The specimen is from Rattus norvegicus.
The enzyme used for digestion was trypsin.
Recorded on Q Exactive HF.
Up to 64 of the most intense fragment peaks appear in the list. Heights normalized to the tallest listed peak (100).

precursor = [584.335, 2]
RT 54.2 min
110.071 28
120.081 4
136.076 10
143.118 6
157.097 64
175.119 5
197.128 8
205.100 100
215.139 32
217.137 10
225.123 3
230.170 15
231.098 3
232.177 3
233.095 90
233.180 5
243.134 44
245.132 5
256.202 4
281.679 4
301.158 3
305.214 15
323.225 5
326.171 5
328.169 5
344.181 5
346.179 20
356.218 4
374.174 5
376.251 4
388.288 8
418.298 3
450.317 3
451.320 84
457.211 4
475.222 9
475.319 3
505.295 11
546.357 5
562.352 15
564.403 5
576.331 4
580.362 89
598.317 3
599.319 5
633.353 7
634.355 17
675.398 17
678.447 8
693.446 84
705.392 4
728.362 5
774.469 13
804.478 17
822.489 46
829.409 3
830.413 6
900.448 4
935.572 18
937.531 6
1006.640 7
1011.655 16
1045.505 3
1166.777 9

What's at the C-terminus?
Residue: lysine (K).

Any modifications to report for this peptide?
Yes. Reportable: a TMTpro tag on K7.

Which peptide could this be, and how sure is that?
TMLELEK(+304.21) (prob. 98%)

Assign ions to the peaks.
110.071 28 none
120.081 4 none
136.076 10 none
143.118 6 none
157.097 64 none
175.119 5 none
197.128 8 none
205.100 100 a2
215.139 32 int. LE-CO
217.137 10 int. ML-CO
225.123 3 int. LE-H2O
230.170 15 none
231.098 3 none
232.177 3 none
233.095 90 b2
233.180 5 none
243.134 44 int. LE
245.132 5 int. ML
256.202 4 none
281.679 4 none
301.158 3 none
305.214 15 cleaved tag
323.225 5 none
326.171 5 none
328.169 5 b3-H2O
344.181 5 none
346.179 20 b3
356.218 4 int. LEL
374.174 5 int. MLE
376.251 4 none
388.288 8 none
418.298 3 none
450.317 3 none
451.320 84 y1
457.211 4 b4-H2O
475.222 9 b4
475.319 3 none
505.295 11 none
546.357 5 none
562.352 15 y2-H2O
564.403 5 none
576.331 4 none
580.362 89 y2
598.317 3 none
599.319 5 none
633.353 7 none
634.355 17 none
675.398 17 none
678.447 8 none
693.446 84 y3
705.392 4 none
728.362 5 none
774.469 13 none
804.478 17 y4-H2O
822.489 46 y4
829.409 3 none
830.413 6 none
900.448 4 none
935.572 18 y5
937.531 6 none
1006.640 7 none
1011.655 16 none
1045.505 3 none
1166.777 9 none

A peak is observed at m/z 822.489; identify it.
The m/z 822.489 peak is y4, meaning the last 4 residues (ELEK), charge 1+.

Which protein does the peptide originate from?
Secernin-1 (Scrn1, Q6AY84), residues 371 to 377.

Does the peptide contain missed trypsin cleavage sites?
The peptide contains none.

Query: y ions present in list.
y1, y2, y3, y4 and y5.